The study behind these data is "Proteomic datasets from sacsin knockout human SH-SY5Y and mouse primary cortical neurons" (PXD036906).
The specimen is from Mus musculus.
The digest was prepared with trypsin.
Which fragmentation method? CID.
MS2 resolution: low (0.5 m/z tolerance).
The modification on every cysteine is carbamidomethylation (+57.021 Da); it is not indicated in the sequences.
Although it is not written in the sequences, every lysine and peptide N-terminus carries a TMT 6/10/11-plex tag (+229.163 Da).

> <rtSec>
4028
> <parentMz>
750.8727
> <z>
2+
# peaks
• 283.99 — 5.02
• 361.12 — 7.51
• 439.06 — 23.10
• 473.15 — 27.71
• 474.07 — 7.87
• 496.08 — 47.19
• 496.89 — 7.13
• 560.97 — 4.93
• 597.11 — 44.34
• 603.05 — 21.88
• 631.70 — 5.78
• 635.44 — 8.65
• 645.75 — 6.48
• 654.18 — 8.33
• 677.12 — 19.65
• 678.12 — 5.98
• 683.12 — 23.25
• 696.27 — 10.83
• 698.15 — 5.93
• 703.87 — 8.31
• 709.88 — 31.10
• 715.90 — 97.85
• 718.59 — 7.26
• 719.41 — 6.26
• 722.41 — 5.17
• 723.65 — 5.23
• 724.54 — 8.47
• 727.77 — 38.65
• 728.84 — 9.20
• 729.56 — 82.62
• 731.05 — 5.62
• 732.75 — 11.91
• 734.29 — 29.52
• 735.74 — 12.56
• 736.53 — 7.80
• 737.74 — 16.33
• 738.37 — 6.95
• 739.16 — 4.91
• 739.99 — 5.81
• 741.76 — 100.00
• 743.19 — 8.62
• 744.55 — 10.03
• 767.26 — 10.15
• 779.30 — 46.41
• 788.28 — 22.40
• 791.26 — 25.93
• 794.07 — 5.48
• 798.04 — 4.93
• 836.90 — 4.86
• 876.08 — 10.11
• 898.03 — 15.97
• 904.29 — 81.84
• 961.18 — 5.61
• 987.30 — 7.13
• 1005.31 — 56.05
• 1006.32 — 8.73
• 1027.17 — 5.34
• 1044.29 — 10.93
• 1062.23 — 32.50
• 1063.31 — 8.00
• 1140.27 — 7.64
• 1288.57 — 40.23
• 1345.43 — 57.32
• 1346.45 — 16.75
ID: MLEMGITGPEGH
Conf.: 99%
PTMs: only the fixed ones
Chemical formula: C61[13C]4H106N15[15N]O20S2
Theoretical neutral mass: 1499.7315 Da
Precursor error: -0.5 ppm
Matched intensity: 54%
Backbone bonds with an ion: 10 of 11
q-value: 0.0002
Source protein: Dihydropyrimidinase-related protein 3 (Dpysl3, Q62188)
Residues: 212-223
Observed mass: 1499.731 Da
What each peak is: y4 439.06 | y5 496.08 | y6 597.11 | y7 709.88 | y8 767.26 | y9 898.03 | y10 1027.17 | y11 1140.27 | b1 361.12 | b3 603.05 | b4 734.29 | b5 791.26 | b6 904.29 | b7 1005.31 | b8 1062.23 | b10 1288.57 | b11 1345.43 | b7-H2O 987.30 | b8-H2O 1044.29 | precursor-H2O 2+ 741.76 | y5 13C 496.89 | b7 13C 1006.32 | b8 13C 1063.31 | b11 13C 1346.45